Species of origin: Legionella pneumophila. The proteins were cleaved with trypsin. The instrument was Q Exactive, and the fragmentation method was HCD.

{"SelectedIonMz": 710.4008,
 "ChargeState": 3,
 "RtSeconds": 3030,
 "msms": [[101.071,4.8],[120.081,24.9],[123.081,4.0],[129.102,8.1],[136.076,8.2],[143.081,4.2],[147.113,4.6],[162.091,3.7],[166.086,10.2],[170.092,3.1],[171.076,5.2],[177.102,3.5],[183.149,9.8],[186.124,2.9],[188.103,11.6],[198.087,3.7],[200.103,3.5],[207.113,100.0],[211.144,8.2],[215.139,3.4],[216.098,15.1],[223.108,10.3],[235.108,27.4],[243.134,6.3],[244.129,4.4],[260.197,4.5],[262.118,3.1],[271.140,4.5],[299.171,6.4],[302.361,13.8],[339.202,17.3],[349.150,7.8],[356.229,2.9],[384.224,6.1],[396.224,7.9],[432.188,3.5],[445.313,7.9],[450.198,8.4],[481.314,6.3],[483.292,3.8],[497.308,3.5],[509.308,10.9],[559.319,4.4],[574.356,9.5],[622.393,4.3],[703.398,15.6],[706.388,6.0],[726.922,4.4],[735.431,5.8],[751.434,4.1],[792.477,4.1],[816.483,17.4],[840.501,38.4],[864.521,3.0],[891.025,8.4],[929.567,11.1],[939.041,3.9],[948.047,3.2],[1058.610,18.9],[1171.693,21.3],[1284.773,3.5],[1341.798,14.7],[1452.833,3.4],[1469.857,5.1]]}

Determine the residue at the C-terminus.
The residue is lysine (K).

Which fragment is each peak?
147.11 y1 | 260.20 y2 | 445.31 y4 | 574.36 y5 | 703.40 y6 | 816.48 y7 | 929.57 y8 | 1058.61 y9 | 1171.69 y10 | 1284.77 y11 | 1341.80 y12 | 1469.86 y13 | 735.43 y13++ | 840.50 y15++ | 891.03 y16++ | 948.05 y17++ | 235.11 b2 | 349.15 b3 | 450.20 b4 | 129.10 y1-H2O | 1452.83 y13-NH3 | 726.92 y13-NH3++ | 939.04 y17-H2O++ | 432.19 b4-H2O | 207.11 a2 | 183.15 internal PL-CO | 186.12 internal GK | 188.10 internal NT-CO | 198.09 internal NT-H2O | 211.14 internal PL | 215.14 internal IE-CO | 216.10 internal NT | 243.13 internal IE | 262.12 internal FN | 299.17 internal LQG | 339.20 internal PLQ | 396.22 internal PLQG | 509.31 internal PLQGI | 622.39 internal PLQGII | 101.07 imm. Q | 120.08 imm. F

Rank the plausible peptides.
SFNTPLQGIIELIEEGKLK
Assignment confidence: 0.99

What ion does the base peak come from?
The peak at m/z 207.113 comes from a2, that is, the first 2 residues (SF), charge 1+, minus CO.

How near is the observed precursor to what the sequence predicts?
That is an error of +1.2 ppm, since the calculated m/z is 710.3999.

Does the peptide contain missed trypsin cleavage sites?
The enzyme failed to cut after K17, giving a count of 1.

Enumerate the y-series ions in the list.
y1, y2, y4, y5, y6, y7, y8, y9, y10, y11, y12, y13, y15, y16 and y17.